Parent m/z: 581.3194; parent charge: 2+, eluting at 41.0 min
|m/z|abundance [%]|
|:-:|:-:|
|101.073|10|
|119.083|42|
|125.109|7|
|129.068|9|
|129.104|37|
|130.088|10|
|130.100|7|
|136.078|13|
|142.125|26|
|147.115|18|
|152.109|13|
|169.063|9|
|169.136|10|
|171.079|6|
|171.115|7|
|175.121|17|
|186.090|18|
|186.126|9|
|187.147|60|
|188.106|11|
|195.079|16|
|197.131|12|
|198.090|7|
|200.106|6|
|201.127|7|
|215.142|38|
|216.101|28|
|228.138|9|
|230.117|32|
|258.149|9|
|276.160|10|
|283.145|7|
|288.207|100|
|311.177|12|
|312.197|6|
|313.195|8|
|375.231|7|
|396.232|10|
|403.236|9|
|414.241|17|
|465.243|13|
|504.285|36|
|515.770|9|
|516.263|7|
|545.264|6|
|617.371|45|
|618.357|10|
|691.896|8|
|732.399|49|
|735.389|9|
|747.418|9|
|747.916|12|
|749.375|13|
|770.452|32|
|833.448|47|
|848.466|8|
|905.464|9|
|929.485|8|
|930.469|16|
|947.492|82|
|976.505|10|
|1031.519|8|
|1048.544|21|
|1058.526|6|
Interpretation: LTNTDITDLR, secure, 99%
Share of listed intensity explained: 55%
Precursor neutral mass: 1160.624 Da
Residues whose order the peaks leave open: none
Fragment assignments: y2 at 288.207 | y8 at 947.492 | a2 at 187.147 | y6 at 732.399 | y7 at 833.448 | y5 at 617.371 | b2 at 215.142 | y4 at 504.285 | internal-TN at 216.101 | y9 at 1048.544 | y1 at 175.121 | y8-NH3 at 930.469 | y8-H2O^2 at 465.243 | b2-H2O at 197.131 | b3-H2O at 311.177 | internal-TN-CO at 188.106 | y3 at 403.236 | y9-H2O^2 at 515.770 | y8-H2O at 929.485 | y9-NH3 at 1031.519 | y9-NH3^2 at 516.263 | internal-TN-H2O at 198.090 | b5 at 545.264

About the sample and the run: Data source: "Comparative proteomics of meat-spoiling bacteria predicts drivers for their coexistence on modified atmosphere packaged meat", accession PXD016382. Conditions of this sample: material: bacterial cells; medium: meat simulation medium; time: exponential growth phase. The sample was digested using trypsin. How were the spectra acquired? On Q Exactive HF-X, using HCD.